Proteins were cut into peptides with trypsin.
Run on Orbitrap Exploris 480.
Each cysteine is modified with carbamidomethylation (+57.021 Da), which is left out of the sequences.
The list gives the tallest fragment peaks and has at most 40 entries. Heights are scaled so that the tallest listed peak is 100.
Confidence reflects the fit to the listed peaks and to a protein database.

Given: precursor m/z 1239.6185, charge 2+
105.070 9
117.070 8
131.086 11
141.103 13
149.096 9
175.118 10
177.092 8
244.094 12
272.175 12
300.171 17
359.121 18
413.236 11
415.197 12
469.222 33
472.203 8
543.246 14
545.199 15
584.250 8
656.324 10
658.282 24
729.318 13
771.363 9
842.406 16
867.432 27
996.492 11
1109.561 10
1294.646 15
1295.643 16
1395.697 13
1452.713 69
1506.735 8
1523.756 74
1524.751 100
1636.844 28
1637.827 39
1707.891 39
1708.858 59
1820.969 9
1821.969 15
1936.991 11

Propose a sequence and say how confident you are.
LWDQDIAIAGTGQIEGLLDYMR
Match confidence: 0.99

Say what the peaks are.
y1 175.118
y3 469.222
y4 584.250
y7 867.432
y8 996.492
y9 1109.561
y11 1294.646
y12 1395.697
y13 1452.713
y14 1523.756
y15 1636.844
y16 1707.891
y17 1820.969
b2 300.171
b3 415.197
b4 543.246
b5 658.282
b6 771.363
b7 842.406
y14-17 1506.735
a2 272.175
internal DQ 244.094
internal DQD 359.121
internal DQDI 472.203
internal WDQD 545.199
y11 iso1 1295.643
y14 iso1 1524.751
y17 iso1 1821.969

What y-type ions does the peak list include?
y1, y3, y4, y7, y8, y9, y11, y12, y13, y14, y15, y16 and y17.

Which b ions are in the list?
b2, b3, b4, b5, b6 and b7.

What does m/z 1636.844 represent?
m/z 1636.844 corresponds to y15, i.e. the last 15 residues (IAGTGQIEGLLDYMR), charge 1+.

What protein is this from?
Cytochrome b-c1 complex subunit 1, mitochondrial (COR1, P07256), residues 426 to 447.